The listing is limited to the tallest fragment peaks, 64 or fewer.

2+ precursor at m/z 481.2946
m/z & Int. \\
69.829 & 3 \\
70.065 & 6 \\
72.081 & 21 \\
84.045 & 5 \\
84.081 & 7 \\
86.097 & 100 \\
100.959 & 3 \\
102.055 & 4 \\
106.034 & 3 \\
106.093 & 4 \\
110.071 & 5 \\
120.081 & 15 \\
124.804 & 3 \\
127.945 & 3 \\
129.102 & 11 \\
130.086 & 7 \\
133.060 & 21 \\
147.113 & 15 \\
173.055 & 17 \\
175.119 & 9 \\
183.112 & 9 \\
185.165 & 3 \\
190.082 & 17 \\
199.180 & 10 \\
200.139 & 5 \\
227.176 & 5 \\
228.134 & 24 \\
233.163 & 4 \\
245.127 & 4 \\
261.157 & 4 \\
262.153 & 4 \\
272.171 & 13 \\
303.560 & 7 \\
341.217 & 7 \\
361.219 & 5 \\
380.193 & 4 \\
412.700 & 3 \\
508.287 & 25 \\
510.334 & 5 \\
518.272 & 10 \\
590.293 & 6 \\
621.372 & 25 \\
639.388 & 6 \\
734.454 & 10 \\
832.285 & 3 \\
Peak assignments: {"y1+": 175.119, "y2+": 262.153, "y3+": 361.219, "y4+": 508.287, "y5+": 621.372, "y6+": 734.454, "b3+": 228.134, "b4+": 341.217, "y2-NH3+": 245.127, "a3+": 200.139, "II-CO internal": 199.180, "II internal": 227.176, "LF-CO internal": 233.163, "LF internal": 261.157, "V immonium": 72.081, "L/I immonium": 86.097, "F immonium": 120.081}
Candidate: GGIILFVSR
Assignment confidence: confident
Molecular formula: C45H76N12O11 | Monoisotopic mass: 960.5757 Da | Share of listed intensity explained: 58% | Bond coverage: 6 of 8 | Species: Bos taurus | Precursor neutral mass: 960.575 Da | Residues whose order the peaks leave open: G1-I3

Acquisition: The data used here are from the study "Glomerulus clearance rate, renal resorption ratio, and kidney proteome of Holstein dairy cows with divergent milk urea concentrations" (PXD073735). Taxonomy: Bos taurus. Recorded for this sample: strain: German Holstein; material: kidney cortex and medulla; medium: total mixed ration, 15% crude protein. Peptides were generated by digestion with trypsin. The peptides were measured on Q Exactive HF.